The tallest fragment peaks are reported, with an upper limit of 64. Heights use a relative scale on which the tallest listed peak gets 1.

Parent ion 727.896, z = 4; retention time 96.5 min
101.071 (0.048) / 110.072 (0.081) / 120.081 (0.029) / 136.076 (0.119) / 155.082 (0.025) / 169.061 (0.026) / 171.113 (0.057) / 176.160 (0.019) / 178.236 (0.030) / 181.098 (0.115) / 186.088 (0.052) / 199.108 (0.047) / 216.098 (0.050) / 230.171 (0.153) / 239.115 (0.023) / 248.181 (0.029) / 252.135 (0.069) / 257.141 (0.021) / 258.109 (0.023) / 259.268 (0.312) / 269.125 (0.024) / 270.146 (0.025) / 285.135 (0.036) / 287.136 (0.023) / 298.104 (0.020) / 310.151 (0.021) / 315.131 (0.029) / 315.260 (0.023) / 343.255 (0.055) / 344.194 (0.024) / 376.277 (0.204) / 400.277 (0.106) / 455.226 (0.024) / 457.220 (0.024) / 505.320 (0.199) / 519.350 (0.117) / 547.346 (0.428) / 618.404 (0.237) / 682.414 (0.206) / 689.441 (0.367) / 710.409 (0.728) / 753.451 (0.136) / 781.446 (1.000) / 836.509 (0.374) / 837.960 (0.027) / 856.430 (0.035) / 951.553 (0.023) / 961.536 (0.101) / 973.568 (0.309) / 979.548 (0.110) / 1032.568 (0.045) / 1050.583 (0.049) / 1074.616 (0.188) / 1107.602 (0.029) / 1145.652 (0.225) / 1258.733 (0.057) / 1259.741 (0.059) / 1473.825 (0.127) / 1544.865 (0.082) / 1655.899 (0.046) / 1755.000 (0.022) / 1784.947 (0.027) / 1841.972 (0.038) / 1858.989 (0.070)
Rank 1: (tmt)-LGFYAPTAGQEASQIATHFALEK(tmt) - 0.99
Modified residues: a TMT 6/10/11-plex tag on the N-terminus and a TMT 6/10/11-plex tag on K23
Elemental formula: C128[13C]8H208N30[15N]2O38
Theoretical neutral mass: 2907.5536 Da
Bonds covered: 19 of 22
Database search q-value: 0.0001
Organism: Bacillus subtilis
Precursor neutral mass: 2907.555 Da
Peak identities: 101.071 = imm(Q); 110.072 = imm(H); 120.081 = imm(F); 136.076 = imm(Y); 171.113 = int PT-28; 181.098 = int PT-18; 186.088 = int GQ; 199.108 = int PT; 216.098 = int SQ; 230.171 = tag ion; 239.115 = int TH; 252.135 = int APT-18; 257.141 = int HF-28; 258.109 = int QE; 269.125 = int ASQ-18; 270.146 = int APT; 285.135 = int HF; 287.136 = int ASQ; 310.151 = int ATH; 315.131 = int GQE; 315.260 = a_1; 343.255 = b_1; 376.277 = y_1; 400.277 = b_2; 455.226 = int PTAGQ; 457.220 = int ATHF; 505.320 = y_2; 519.350 = a_3; 547.346 = b_3; 618.404 = y_3; 682.414 = a_4; 689.441 = y_4; 710.409 = b_4; 753.451 = a_5; 781.446 = b_5; 836.509 = y_5; 951.553 = a_7; 961.536 = b_7-18; 973.568 = y_6; 979.548 = b_7; 1032.568 = b_8-18; 1050.583 = b_8; 1074.616 = y_7; 1107.602 = b_9; 1145.652 = y_8; 1258.733 = y_9; 1259.741 = y_9 isotope; 1473.825 = y_11; 1544.865 = y_12; 1655.899 = y_13-18; 1784.947 = y_14-17; 1841.972 = y_15-17; 1858.989 = y_15

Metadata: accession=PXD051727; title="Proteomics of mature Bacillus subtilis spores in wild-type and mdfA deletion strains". Organism of origin: Bacillus subtilis PY79. Conditions of this sample: strain: PY79; material: mature spores; extract: high pH reversed-phase peptide fraction; fraction: 6. The peptides come from proteins digested with trypsin. Note that the instrument was Orbitrap Fusion.